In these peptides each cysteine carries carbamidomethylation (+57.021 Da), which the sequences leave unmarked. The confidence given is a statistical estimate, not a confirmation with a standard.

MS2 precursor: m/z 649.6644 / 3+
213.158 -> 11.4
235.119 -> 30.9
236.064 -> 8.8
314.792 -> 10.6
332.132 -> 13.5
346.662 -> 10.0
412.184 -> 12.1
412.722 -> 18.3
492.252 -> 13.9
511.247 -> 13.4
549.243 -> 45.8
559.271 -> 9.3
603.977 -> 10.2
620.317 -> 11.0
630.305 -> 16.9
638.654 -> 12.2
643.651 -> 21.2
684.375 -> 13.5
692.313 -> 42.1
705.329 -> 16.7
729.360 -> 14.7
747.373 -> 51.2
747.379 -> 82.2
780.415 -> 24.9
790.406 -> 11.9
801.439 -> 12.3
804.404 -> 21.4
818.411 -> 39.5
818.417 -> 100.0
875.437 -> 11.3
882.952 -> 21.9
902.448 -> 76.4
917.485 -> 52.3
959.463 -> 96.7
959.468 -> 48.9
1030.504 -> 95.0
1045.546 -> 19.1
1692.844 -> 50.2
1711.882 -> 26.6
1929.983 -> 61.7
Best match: HPDQAVVAVAGPIDHGQVH (confidence 0.99)
Formula: C85H131N27O26 | Precursor mass error: -2.3 ppm | Share of listed intensity explained: 57% | Cleavages seen: 10 of 18 | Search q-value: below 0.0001 | Protein match: Glucokinase (glk, B8GXA8) | Location: 63-81 | Protein's organism: Caulobacter vibrioides | Precursor neutral mass: 1945.971 Da | Peptide ends: one end was not made by the enzyme
Peak identities: 692.31 is y6, 346.66 is y6++, 902.45 is y8, 959.47 is y9, 1030.50 is y10, 603.98 is y18+++, 235.12 is b2, 549.24 is b5, 747.38 is b7, 818.42 is b8, 917.49 is b9, 1045.55 is b11, 1692.84 is b17, 332.13 is b3-H2O, 630.31 is b6-H2O, 729.36 is b7-H2O, 412.18 is int PDQA

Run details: In terms of species, the sample is from Caulobacter vibrioides NA1000. Sample details: strain: NA1000; medium: PYE. The sample was digested using trypsin. These spectra were measured on timsTOF Pro.